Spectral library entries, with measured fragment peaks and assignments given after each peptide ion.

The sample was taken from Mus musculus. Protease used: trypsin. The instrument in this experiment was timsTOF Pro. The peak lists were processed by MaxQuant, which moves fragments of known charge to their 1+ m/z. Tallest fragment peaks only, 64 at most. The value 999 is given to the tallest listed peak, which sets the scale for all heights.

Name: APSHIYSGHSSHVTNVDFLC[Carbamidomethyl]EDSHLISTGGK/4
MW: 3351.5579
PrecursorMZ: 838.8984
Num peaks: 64
293.104 23
449.234 80 y5
476.229 42
505.238 34
517.728 28
520.245 26
544.263 32
591.274 27
669.336 23 b6
673.329 30
675.400 72 y7
775.368 67
788.368 37 b15++
793.747 30
797.114 25
812.470 42 y8
812.864 30
813.386 33 b8
830.893 39 y15-H2O++
832.402 26
889.928 23
893.389 36 b24+++
895.418 43 b17++
908.079 24
949.763 23 y26+++
951.452 26
968.941 24 b18++
970.450 24
1025.995 39
1034.498 25
1047.001 35
1056.506 43
1062.155 32 y29+++
1098.523 27
1115.034 26 y20++
1143.544 73 y11
1192.546 91
1243.570 37 b12-H2O
1261.569 57 b12
1303.612 23 y12
1331.627 53
1360.648 109 b13
1413.605 29
1461.698 48 b14
1533.732 50
1564.755 39
1674.791 65 b16
1767.799 31
1790.826 59
1993.938 24
2229.070 44 y20
2470.206 25
2541.132 39 b23
2791.266 50 b25
2904.351 103 b26
2960.369 43 y27
3096.469 35
3132.464 28 b29-NH3
3166.464 50 y29-H2O
3185.460 57
3280.557 52
3283.533 38
3334.575 153
3352.571 999 p
P(correct): 0.99

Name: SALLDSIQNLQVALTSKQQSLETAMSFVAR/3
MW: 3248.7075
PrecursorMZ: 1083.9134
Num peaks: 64
272.158 98 b3
340.216 28
357.247 88 a4
385.244 156 b4
387.174 34
413.242 30 ALLD internal
472.277 28 a5
482.261 38 b5-H2O
485.251 37
500.271 153 b5
541.297 39
569.292 96 b6-H2O
579.319 29 y5
580.331 50
587.300 121 b6
639.371 27
655.382 38
682.381 188 b7-H2O
702.397 29
710.364 101 y6
727.409 37
828.446 83 b8
842.423 52
842.942 44
882.450 28 y8
943.502 30
949.006 55 y17++
949.500 109 y17++ M+1
1011.494 105 y9
1032.190 42
1032.560 30
1037.564 45 b10-H2O
1039.556 43
1045.806 28
1048.900 46
1077.916 57 p-H2O+++
1085.590 102
1099.082 37
1125.565 29
1165.755 40
1185.133 59
1211.659 49 y22++
1323.694 43 y24-NH3++
1375.750 72 y25++
1433.250 250 y26++
1467.730 83 y13
1765.868 47 y16-H2O
1783.902 315 y16
1968.020 279 y18
2068.091 50
2178.145 37 y20-NH3
2194.130 115
2308.238 138 y21
2423.280 346
2532.329 118 y23-H2O
2550.339 577 y23
2561.304 41
2665.445 83
2750.445 153 y25
2978.598 135 y27
3072.653 56
3091.637 92 y28
3232.689 268
3249.723 999 p
P(correct): 0.99

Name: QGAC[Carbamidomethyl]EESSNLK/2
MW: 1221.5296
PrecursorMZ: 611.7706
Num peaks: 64
212.106 22
257.123 57 b3
260.192 70
286.144 22
290.079 81 C[Carbamidomethyl]E internal
343.090 20
344.155 26
372.131 80
374.230 21
382.111 26
417.181 24
438.157 22
457.701 19
461.269 146 y4
485.213 22
496.205 21
501.174 38
506.688 31
529.182 73
531.274 65 y5-NH3
532.249 27
548.303 216 y5
568.246 24
573.264 45
584.755 27
596.235 27
604.766 28
607.336 32
640.209 32
659.333 49 y6-H2O
660.300 21
663.171 19
675.246 35 b6
677.339 371 y6
689.318 33
696.825 25
729.227 19
745.255 22 b7-NH3
788.376 30 y7-H2O
789.359 23 y7-NH3
803.305 30
806.386 462 y7
813.275 41
823.377 25
927.383 27
928.304 22
946.337 43 b9-NH3
948.399 73 y8-H2O
963.345 21 b9
966.416 352 y8
968.434 31
1037.470 55 y9
1038.448 28
1039.464 46
1045.503 20
1058.423 20 b10-H2O
1094.482 76 y10
1125.563 84
1143.578 24
1194.540 44
1203.368 29
1204.520 999
1222.530 525 p
1225.533 75
P(correct): 0.99

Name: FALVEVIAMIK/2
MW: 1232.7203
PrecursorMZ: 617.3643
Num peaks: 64
219.107 39
260.193 80 y2
284.195 73 ALV internal
288.178 59 y5++
324.190 47 LVE-H2O internal
328.189 137
332.191 222 b3
342.200 293 LVE internal
387.238 53
391.239 228 y3
393.243 53
395.223 69
413.236 180 ALVE internal
421.184 68
441.267 104 LVEV internal
445.198 69
449.803 67
462.274 62 y4
462.287 55
485.308 91
492.284 86
512.308 156
514.261 59
526.311 65
532.311 72
544.276 243
550.345 52
554.349 198
567.284 86
575.349 232 y5
601.279 36
625.395 140
643.349 185
657.373 43
672.414 90
674.432 76 y6
675.429 146
693.048 73
696.436 41
714.390 51
728.432 48
752.336 37
757.433 87
759.371 58
785.459 150 y7-H2O
803.464 999 y7
843.511 45 b8
872.059 69
884.512 40 y8-H2O
885.525 40 y8-NH3
902.414 48
902.539 618 y8
904.525 111
938.515 40
1015.631 66 y9
1017.632 56
1021.469 36
1022.628 49
1086.646 87 y10
1087.672 54
1163.258 116
1297.302 71
1334.945 55
1383.995 68
P(correct): 0.99